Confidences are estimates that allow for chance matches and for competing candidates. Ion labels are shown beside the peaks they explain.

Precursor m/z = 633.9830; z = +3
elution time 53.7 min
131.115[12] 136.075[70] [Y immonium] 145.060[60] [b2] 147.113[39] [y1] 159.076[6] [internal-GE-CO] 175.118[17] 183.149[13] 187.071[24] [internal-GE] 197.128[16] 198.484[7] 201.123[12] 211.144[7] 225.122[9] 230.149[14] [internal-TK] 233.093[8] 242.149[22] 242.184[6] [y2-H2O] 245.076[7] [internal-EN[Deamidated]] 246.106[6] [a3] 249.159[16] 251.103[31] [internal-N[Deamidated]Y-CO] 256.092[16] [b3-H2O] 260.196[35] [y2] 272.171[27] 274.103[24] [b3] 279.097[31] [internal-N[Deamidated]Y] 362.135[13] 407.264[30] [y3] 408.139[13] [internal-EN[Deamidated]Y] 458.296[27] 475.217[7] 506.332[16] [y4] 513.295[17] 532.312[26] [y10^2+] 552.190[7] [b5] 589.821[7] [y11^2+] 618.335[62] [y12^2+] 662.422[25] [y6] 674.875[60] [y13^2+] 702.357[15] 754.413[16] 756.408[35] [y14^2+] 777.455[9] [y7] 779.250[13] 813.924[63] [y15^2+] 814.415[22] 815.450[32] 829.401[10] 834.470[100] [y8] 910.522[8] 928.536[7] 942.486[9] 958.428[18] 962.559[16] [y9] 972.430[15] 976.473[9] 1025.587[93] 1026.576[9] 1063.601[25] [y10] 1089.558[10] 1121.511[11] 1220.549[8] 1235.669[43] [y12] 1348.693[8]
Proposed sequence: SGEN[Deamidated]YIGDTKGDGVVFLK (99%)
Formula: C84H130N20O30 | Calculated mass: 1898.9262 Da | Precursor mass error: +0.5 ppm | Intensity explained: 63% | Bond coverage: 15 of 17 | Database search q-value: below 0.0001 | Protein: Uncharacterized protein (SMACR_05066, A0A8S8ZZA4) | Location: 63-80 | Measured neutral mass: 1898.927 Da | Residues the ladder does not order: S1-G2, G13-V14

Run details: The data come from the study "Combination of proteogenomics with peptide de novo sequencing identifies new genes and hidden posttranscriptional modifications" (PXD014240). The sample was taken from Sordaria macrospora. Proteolytic enzyme: trypsin.